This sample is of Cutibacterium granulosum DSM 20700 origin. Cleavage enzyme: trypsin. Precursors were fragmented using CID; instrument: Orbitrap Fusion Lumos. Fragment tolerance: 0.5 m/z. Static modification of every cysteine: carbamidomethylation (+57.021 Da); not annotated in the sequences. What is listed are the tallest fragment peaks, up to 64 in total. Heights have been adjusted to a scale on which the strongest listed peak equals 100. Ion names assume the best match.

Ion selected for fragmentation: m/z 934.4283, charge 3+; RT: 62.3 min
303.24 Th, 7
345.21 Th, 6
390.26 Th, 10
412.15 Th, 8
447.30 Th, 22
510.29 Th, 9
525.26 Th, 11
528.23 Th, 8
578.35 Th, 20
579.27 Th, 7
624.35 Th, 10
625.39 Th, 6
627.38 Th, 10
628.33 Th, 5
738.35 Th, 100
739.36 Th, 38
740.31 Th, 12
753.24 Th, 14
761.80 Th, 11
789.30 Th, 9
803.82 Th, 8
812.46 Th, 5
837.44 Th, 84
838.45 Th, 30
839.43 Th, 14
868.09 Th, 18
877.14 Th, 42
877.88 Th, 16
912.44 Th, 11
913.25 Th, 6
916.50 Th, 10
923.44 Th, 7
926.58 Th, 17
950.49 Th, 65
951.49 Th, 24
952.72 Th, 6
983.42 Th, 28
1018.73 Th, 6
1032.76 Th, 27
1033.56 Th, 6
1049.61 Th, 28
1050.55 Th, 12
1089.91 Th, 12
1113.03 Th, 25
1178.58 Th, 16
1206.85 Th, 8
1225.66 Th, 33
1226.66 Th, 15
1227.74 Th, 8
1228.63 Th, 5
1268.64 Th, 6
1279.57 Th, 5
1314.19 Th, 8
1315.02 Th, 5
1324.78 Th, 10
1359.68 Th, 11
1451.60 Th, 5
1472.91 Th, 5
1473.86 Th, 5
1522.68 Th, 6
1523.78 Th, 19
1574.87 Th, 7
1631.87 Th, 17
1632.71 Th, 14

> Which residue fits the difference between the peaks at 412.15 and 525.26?
The interval measures 113.11 and matches leucine or isoleucine (L/I), residue mass 113.08.

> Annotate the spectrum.
303.24 is y3 +GAR | 390.26 is y4 +S | 447.30 is y5 +G | 578.35 is y6 +M | 738.35 is y7 +C | 837.44 is y8 +V | 950.49 is y9 +L | 1049.61 is y10 +V | 1178.58 is y11 +E | 1279.57 is y12 +T | 789.30 is y15(2+) +PEA | 1089.91 is y20(2+) | 412.15 is b3 +[Gln->pyro-Glu]-QYH | 525.26 is b4 +L | 624.35 is b5 +V | 916.50 is b7 +EY | 1225.66 is b10 +HGD | 1451.60 is b12 +PE | 1522.68 is b13 +A | 761.80 is b13(2+) | 812.46 is b14(2+) +T | 877.14 is b15(2+) +E | 926.58 is b16(2+) +V | 983.42 is b17(2+) +L | 1032.76 is b18(2+) +V | 1206.85 is b21(2+) +CMG | 1314.19 is b24(2+) +SGA | 868.09 is b15-18(2+) | 579.27 is y6 iso1 | 739.36 is y7 iso1 | 838.45 is y8 iso1 | 951.49 is y9 iso1 | 1050.55 is y10 iso1 | 1226.66 is b10 iso1

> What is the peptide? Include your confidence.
{"[Gln->pyro-Glu]-QYHLVEYHGDPEATEVLVCMGSGAR": "confident, 99%"}